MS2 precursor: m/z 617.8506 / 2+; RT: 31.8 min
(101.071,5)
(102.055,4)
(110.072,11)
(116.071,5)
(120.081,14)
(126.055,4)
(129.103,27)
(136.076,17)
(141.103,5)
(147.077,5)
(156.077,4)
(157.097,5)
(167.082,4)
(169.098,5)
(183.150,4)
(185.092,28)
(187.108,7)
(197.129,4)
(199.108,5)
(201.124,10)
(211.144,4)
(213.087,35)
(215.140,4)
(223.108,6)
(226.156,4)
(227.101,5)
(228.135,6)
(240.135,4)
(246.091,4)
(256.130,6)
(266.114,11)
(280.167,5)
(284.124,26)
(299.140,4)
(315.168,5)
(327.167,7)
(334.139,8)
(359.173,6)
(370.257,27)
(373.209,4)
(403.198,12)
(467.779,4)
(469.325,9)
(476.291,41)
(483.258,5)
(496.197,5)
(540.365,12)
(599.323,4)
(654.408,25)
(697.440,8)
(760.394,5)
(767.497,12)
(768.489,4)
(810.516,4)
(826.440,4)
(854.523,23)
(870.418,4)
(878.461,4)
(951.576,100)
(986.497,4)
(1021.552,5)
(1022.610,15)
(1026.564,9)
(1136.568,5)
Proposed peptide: DPAPSLNAVPRV-(-0.98) (confident)
Mass error: +3.0 ppm
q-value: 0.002
Species: Diaphorina citri
Residues whose order the peaks leave open: D1-P2, P10-V12
Marked peaks:
- 141.103: int PA-28
- 169.098: int PA
- 185.092: a2
- 197.129: int VP
- 201.124: int SL
- 213.087: b2
- 228.135: int LN
- 256.130: a3
- 266.114: b3-18
- 284.124: b3
- 315.168: int SLN
- 370.257: y3
- 467.779: y9-17^2+
- 469.325: y4
- 476.291: y9^2+
- 483.258: int PSLNA
- 540.365: y5
- 654.408: y6
- 767.497: y7
- 854.523: y8
- 951.576: y9
- 1022.610: y10

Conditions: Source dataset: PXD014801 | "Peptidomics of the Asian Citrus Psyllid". In terms of species, the sample is from Diaphorina citri. Take into account that no protease digestion was applied to these peptides. Spectra were acquired on Orbitrap Fusion Lumos.